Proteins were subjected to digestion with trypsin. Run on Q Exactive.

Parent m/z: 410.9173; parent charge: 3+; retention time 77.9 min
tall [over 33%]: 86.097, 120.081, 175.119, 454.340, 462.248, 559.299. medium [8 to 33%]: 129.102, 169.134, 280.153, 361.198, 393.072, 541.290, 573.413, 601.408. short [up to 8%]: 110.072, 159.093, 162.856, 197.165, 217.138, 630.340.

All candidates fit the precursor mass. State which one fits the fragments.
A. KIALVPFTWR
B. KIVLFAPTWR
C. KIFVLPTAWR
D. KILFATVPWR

Answer B: KIVLFAPTWR. Ion matches (b and y): 3 for A, 8 for B, 4 for C and 2 for D.

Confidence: 99%
Fragment matches:
  175.119 y1
  361.198 y2
  462.248 y3
  559.299 y4
  280.153 y4++
  630.340 y5
  454.340 b4
  601.408 b5
  541.290 y4-H2O
  573.413 a5
  86.097 imm(L/I)
  120.081 imm(F)
  159.093 imm(W)